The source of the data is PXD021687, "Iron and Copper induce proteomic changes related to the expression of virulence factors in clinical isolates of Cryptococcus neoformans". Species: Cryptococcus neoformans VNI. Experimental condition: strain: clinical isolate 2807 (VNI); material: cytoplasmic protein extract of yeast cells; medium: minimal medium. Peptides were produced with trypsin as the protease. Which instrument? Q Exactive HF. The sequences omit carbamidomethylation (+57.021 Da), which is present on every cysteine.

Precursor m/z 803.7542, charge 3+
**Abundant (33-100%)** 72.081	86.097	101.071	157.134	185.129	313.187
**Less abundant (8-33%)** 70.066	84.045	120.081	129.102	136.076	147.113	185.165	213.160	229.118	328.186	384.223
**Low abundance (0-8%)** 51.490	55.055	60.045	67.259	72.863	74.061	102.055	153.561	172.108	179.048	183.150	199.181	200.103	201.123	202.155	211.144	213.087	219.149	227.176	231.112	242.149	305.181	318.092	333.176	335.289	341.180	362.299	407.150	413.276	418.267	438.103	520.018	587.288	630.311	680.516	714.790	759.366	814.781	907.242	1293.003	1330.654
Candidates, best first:
1. ALQATEDDIQLLLAAQCHLGTK (confidence 90%)
Modifications: only the fixed ones | Precursor mass error: +1.6 ppm | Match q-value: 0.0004 | Species: Cryptococcus neoformans | Observed mass: 2408.241 Da | Residues the ladder does not order: A1-L2, T5-H18, G20-T21
Fragment assignments:
  74.061 y1++
  84.045 imm(E-H2O)
  86.097 imm(L/I)
  101.071 imm(Q)
  102.055 imm(E)
  129.102 y1-H2O
  147.113 y1
  157.134 a2
  172.108 internal QA-CO
  185.129 b2
  199.181 internal LL-CO
  200.103 internal QA
  201.123 y4-NH3++
  227.176 internal LL
  229.118 internal DI
  242.149 internal LQ
  305.181 y3
  313.187 b3
  384.223 b4
  418.267 y4